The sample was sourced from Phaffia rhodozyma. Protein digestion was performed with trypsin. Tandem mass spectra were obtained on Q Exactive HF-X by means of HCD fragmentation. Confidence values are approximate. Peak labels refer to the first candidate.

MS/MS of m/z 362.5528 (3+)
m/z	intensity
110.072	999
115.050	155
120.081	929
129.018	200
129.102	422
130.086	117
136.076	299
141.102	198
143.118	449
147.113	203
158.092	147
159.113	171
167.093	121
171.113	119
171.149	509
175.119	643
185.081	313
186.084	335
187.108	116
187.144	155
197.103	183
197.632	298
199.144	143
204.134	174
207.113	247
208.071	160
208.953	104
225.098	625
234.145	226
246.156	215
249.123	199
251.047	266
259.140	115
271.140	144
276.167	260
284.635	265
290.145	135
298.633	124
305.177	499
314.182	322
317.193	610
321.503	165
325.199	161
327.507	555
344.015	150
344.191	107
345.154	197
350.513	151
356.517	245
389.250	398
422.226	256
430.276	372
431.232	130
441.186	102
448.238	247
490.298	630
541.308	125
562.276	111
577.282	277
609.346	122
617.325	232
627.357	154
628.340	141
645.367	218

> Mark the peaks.
y1 +R: 175.119
y2 +A: 246.156
y3 +A: 317.193
y4 +L: 430.276
y6 +SQ: 645.367
b2 +VV: 199.144
y1-NH3: 158.092
y5-NH3: 541.308
y6-H2O: 627.357
y6-NH3: 628.340
y6-H2O++: 314.182
a2: 171.149

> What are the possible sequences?
* VVK(+114.04)SQLAAR (99%)

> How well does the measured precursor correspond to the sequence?
m/z (calc) = 362.5524; error = +1.2 ppm.